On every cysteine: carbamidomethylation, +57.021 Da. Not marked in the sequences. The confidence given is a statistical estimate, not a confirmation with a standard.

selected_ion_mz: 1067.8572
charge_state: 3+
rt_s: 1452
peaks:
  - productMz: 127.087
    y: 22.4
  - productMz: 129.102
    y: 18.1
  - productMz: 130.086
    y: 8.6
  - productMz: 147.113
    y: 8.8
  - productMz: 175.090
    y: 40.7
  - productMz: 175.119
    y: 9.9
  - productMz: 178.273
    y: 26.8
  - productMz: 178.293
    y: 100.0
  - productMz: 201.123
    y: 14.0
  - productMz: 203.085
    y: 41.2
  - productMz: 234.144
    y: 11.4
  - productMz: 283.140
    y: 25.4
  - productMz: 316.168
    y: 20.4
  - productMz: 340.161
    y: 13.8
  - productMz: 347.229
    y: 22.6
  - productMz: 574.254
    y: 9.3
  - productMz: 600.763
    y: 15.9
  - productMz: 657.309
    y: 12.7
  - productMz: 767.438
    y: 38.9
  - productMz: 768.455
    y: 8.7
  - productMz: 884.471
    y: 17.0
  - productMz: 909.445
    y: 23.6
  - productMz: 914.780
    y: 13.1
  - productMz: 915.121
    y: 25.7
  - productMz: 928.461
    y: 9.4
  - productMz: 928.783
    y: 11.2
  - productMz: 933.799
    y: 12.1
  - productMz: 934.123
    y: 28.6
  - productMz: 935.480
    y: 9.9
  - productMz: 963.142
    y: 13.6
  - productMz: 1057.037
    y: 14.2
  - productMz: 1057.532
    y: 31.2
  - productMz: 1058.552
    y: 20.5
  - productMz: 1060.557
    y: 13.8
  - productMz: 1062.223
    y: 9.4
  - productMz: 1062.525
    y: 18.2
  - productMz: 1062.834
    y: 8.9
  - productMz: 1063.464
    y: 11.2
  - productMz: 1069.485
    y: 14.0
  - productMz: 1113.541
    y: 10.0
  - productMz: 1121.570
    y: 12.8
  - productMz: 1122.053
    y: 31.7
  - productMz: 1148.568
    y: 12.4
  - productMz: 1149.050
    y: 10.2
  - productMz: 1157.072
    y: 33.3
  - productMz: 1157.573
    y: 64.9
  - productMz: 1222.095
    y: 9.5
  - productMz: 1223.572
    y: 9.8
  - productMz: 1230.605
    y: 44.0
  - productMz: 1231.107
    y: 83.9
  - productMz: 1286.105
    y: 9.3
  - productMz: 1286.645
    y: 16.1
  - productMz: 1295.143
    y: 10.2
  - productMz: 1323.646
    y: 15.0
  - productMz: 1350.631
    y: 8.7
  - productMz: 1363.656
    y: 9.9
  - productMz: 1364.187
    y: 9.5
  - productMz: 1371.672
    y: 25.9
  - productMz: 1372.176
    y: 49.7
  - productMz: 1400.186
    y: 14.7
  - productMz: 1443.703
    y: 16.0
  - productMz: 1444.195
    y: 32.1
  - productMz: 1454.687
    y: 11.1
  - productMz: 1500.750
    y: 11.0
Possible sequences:
  AMLSGPGQFAENETNEVNFREIPSHVLSK: strong, 90%
Monoisotopic mass: 3200.5561 Da
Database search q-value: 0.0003
Protein: Elongin-C (Eloc, P83940)
Protein positions: 44-72
Peaks accounted for: 129.102 = y1-H2O | 130.086 = y1-NH3 | 147.113 = y1 | 175.090 = a2 | 203.085 = b2 | 234.144 = y2 | 283.140 = internal PGQ | 316.168 = b3 | 340.161 = internal GPGQ | 347.229 = y3 | 767.438 = y7 | 1057.037 = y18++ | 1057.532 = y18++ M+1 | 1121.570 = y19++ | 1148.568 = y20-NH3++ | 1157.072 = y20++ | 1157.573 = y20++ M+1 | 1222.095 = y21-NH3++ | 1230.605 = y21++ | 1231.107 = y21++ M+1 | 1371.672 = y24++ | 1372.176 = y24++ M+1 | 1400.186 = y25++ | 1443.703 = y26++ | 1444.195 = y26++ M+1

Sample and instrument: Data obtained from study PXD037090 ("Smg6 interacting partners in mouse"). The sample was sourced from Mus musculus. Conditions of this sample: material: chromatoid body from testis; genotype: Smg6 germ-cell conditional knockout (Ngn3-Cre); extract: DDX4 immunoprecipitation (chromatoid body isolation). The proteins had been digested by trypsin. The mass spectrometer used was LTQ Orbitrap Elite, with HCD as the fragmentation method.